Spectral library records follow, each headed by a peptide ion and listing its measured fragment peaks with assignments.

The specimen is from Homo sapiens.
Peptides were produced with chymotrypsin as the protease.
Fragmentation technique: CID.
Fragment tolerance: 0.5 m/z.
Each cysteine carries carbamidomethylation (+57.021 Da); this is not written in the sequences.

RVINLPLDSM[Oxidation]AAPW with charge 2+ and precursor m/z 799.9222
```
1297.7=100 (b12)
302.2=39 (y2)
1298.7=30 (b12 13C)
596.4=15 (b5)
1003.4=14 (y9)
649.5=6
733.6=6
665.4=6 (a6)
934.4=6
724.1=5
921.6=5 (b8)
1226.7=5 (b11)
697.8=4 (b13^2)
1004.4=4 (y9 13C)
689.7=4
640.8=3
791.0=3 (precursor-H2O^2)
781.0=3
725.0=3
303.2=3
744.7=3
678.2=3 (y6)
950.6=3
782.1=3
1116.5=3 (y10)
373.2=2 (y3)
888.3=2
622.3=2
1230.6=2 (y11)
767.8=2
784.3=2
592.9=2
935.5=2
597.4=2 (b5 13C)
1300.1=2
778.6=2
623.3=2
806.5=2
1155.6=2
836.4=2
951.6=2
702.3=2
787.7=2
837.4=2
698.5=2
483.3=2
779.9=2
1043.2=2
1370.7=2
614.1=2
666.4=2
734.6=2
878.7=1
695.9=1
785.3=1
922.6=1 (b8 13C)
1052.2=1
755.6=1
369.2=1
726.0=1
720.0=1
761.8=1
1227.7=1 (b11 13C)
717.4=1
985.0=1
915.5=1
735.4=1
1008.6=1
718.8=1
635.6=1
916.5=1
747.4=1
716.5=1
568.3=1
1280.6=1
756.3=1
786.4=1
738.7=1
923.7=1
```
Match confidence: very strong, 99%

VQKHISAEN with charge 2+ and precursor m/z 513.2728
```
504.9=100
447.5=56 (b8^2)
495.5=43
798.4=35 (y7)
606.4=29 (b5)
400.1=27
496.3=21
504.2=16 (precursor-H2O^2)
420.2=14 (y4)
670.3=13 (y6)
893.5=13 (b8)
228.1=12 (b2)
456.2=10
455.1=10
438.4=9
693.4=9 (b6)
463.8=9 (y8^2)
764.5=9 (b7)
475.3=8 (b4-H2O)
799.4=8 (y7 13C)
244.1=7 (y2-H2O)
469.3=7
607.4=7 (b5 13C)
760.4=7
781.4=7 (y7-NH3)
433.4=7
666.4=6
412.2=6
448.5=5
288.1=5
262.1=5 (y2)
533.3=5 (y5)
456.8=4
894.5=4 (b8 13C)
429.6=4
487.3=4
211.1=4 (b2-NH3)
888.5=4
481.4=4
383.8=4
766.4=4
671.4=3 (y6 13C)
356.2=3 (b3)
560.0=3
490.9=3
830.4=3
333.2=3 (y3)
485.4=3
491.8=3
498.4=3
479.2=3
227.1=3
403.2=3 (y4-NH3)
507.2=3
731.3=3
461.4=3
209.1=2
765.4=2 (b7 13C)
480.6=2
421.1=2 (y4 13C)
382.9=2
401.2=2
478.2=2
694.4=2 (b6 13C)
464.4=2
482.3=2
430.3=2
780.4=2
439.4=2
477.3=2
831.4=2
249.1=2
195.1=2
397.9=2
194.1=2
382.1=2
446.5=2
451.2=2
338.2=2
402.3=2
415.6=2
667.4=2
761.4=2
493.4=2
468.4=2
266.2=2
869.5=2
379.4=2
201.1=2
730.4=2
460.3=2
675.4=2
476.3=2
450.3=1
424.5=1
486.6=1
467.3=1
434.3=1
653.4=1
391.1=1
```
Match confidence: very strong, 99%

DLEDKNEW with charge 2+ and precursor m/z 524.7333
```
820.4=100 (y6)
516.3=88
844.4=81 (b7)
515.6=51 (precursor-H2O^2)
691.3=48 (y5)
201.2=37 (a2)
229.1=35 (b2)
788.4=30
507.4=30
762.4=29
647.5=26
821.3=25 (y6 13C)
205.1=25 (y1)
845.3=20 (b7 13C)
188.1=18 (y1-NH3)
358.2=17 (b3)
675.3=17
394.7=16
666.1=15
619.0=15
763.4=15
506.4=14
605.3=14
442.3=13
233.2=13
446.4=13
624.7=12
933.4=12 (y7)
261.2=11
468.9=11
410.8=11 (y6^2)
803.3=10 (y6-NH3)
502.0=10
509.5=10
643.5=10
606.1=9
343.3=9
467.2=9 (y7^2)
827.3=8 (b7-NH3)
692.3=8 (y5 13C)
826.4=8 (b7-H2O)
703.5=8
576.3=8 (y4)
547.2=8
512.8=8
883.4=8
425.2=8
833.4=7
789.3=7
432.2=7
802.3=7 (y6-H2O)
782.4=7
720.9=7
298.1=7
297.2=6
473.2=6 (b4)
381.7=6
648.4=5
279.1=5
662.1=5
437.5=5
286.1=5
443.2=5
267.2=5
569.3=5
678.4=5
481.1=5
453.2=5
715.3=5 (b6)
588.2=4
518.7=4
644.5=4
230.1=4
498.0=4
676.3=4
447.9=4
426.4=4
342.2=4
611.2=4
638.7=4
401.8=4
467.9=4
493.9=4
601.4=4 (b5)
673.3=4 (y5-H2O)
374.3=4
684.5=4
492.9=4
354.1=4
773.5=3
435.1=3
503.2=3
616.5=3
336.3=3
433.5=3
706.4=3
508.2=3
166.1=3
567.2=3
451.4=3
```
Match confidence: very strong, 99%

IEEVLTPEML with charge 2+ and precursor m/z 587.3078
```
489.3=100 (y4)
685.4=73 (b6)
686.4=50
578.6=42 (precursor-H2O^2)
490.3=38 (y4 13C)
566.3=26 (b5-H2O)
556.4=17 (a5)
471.3=17 (b4)
667.3=15 (b6-H2O)
459.2=12
328.2=12
437.3=11
567.3=10 (b5-H2O 13C)
579.5=10
815.2=9
358.2=9
557.4=9
668.3=9 (b6-H2O 13C)
687.4=7
472.3=7
570.3=7
491.2=7
703.4=7 (y6)
721.6=7
372.3=6 (b3)
522.4=6
543.4=6
1042.5=6
441.2=5
1043.6=5
677.2=5
431.2=5
911.4=5 (b8)
199.2=4
572.3=4 (y5-H2O)
758.7=4
485.3=4
453.2=4 (b4-H2O)
704.4=4
438.3=4
470.3=4
227.1=4
521.7=4
912.5=4
329.1=4
467.2=4
383.2=4
701.8=3
569.3=3
460.2=3
802.5=3 (y7)
455.3=3
544.3=3
554.4=3
263.2=3 (y2)
816.0=3
486.3=3
456.3=3
310.2=3
392.2=3 (y3)
803.5=3
798.6=3
243.1=3 (b2)
356.2=3
409.3=2
550.4=2
657.4=2 (a6)
966.4=2
538.3=2
539.4=2
688.5=2
359.2=2
373.1=2 (b3 13C)
443.2=2
571.4=2
759.5=2
468.2=2
432.2=2
531.6=2
542.1=2
561.9=2
669.4=2
340.2=2
853.3=2
454.2=2 (b4-H2O 13C)
965.5=2
339.2=2
790.6=2
326.3=2
573.4=2 (y5-H2O 13C)
442.2=2
575.8=2
526.3=2
551.4=2
342.3=2
374.2=2
513.2=2
760.3=1
624.2=1
528.4=1
```
Match confidence: very strong, 99%

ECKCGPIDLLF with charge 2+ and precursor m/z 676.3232
```
814.4=100
852.0=88
593.9=58 (b10^2)
1055.5=55 (b9-H2O)
584.9=50
820.4=48
528.2=35
858.0=34
658.3=31
667.5=29 (precursor-H2O^2)
444.3=29
579.9=26
827.3=26 (b7-H2O)
545.3=26
942.4=25 (b8-H2O)
639.2=24
791.3=23
661.4=19
471.9=19
664.3=18
611.0=18
1220.7=18
426.2=18
640.3=18
537.3=16 (b9^2)
658.9=16
528.9=16
846.4=14
1056.4=14
1168.5=12 (b10-H2O)
279.2=11 (y2)
574.9=11
632.4=10
845.4=10 (b7)
1073.4=10 (b9)
655.9=10
808.0=9
617.2=9 (b5-H2O)
645.6=9
342.3=9
666.5=9
646.5=9
662.0=9
753.7=8
943.4=8
507.3=8 (y4)
828.4=8
635.3=7 (b5)
834.6=7
610.3=7
1062.5=7 (y9)
717.4=7 (y6)
647.5=7
655.1=7
649.5=7
960.4=7 (b8)
589.4=7
840.3=7
654.1=6
792.1=6
781.7=6
576.0=6
615.3=6
660.1=6
1221.5=6
626.7=6
643.4=6
774.4=6 (y7)
808.8=6
898.6=6
514.3=6
665.3=6
570.6=6
848.4=6
644.5=6
931.2=6
812.7=6
623.4=6
803.4=6
863.5=6
636.4=5
769.5=5
653.3=5
799.4=5
1129.7=5
935.5=5
897.4=5
594.9=5
892.2=5
612.1=5
652.5=5
638.1=5
578.1=5 (b4)
588.4=5
860.4=5
554.6=5
816.1=5
751.5=5
934.5=5 (y8)
925.2=5
```
Match confidence: very strong, 99%